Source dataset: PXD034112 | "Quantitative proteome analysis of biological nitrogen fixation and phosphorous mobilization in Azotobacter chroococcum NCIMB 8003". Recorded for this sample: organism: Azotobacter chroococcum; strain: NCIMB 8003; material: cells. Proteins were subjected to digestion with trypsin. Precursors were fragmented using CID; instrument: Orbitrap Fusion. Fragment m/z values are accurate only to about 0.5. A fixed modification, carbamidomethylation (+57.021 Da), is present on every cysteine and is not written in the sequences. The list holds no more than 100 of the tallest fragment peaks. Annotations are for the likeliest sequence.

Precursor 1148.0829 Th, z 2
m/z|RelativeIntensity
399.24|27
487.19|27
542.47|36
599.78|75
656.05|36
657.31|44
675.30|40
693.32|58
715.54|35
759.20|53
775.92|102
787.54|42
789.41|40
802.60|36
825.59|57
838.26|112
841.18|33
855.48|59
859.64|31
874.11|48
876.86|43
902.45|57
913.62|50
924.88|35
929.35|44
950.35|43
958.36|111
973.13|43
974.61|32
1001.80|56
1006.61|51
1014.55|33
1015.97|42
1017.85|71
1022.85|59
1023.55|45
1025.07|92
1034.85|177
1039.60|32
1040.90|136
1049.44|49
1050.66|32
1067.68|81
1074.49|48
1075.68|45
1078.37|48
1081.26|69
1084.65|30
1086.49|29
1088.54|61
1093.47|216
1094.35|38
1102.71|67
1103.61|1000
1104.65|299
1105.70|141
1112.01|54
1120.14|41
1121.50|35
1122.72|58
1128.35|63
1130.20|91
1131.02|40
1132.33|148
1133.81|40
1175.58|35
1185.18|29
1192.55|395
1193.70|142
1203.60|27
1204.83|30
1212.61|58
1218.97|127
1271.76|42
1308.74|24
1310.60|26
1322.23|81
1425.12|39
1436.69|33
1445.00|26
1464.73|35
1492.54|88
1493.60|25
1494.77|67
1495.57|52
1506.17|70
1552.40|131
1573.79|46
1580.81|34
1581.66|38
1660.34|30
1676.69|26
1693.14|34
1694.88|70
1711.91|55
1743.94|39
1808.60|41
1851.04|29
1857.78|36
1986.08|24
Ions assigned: y9 1006.61 | y10 +P 1103.61 | y13 +YAV 1436.69 | y15 +SG 1580.81 | y16 +Y 1743.94 | y19++ +SHL 1040.90 | b10 1093.47 | b11 +V 1192.55 | y10-NH3 1086.49 | b10 iso1 1094.35 | y10 iso1 1104.65 | b11 iso1 1193.70 | y15 iso1 1581.66
Putative peptide: VDSHLYSGYAVPPNYDSLIGK, almost certain
Modifications: none; Monoisotopic mass: 2294.1219 Da; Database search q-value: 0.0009; Measured neutral mass: 2294.151 Da; Stretches of unproven order: V1-D2, S3-L5, S7-G8, Y9-A10, P13-K21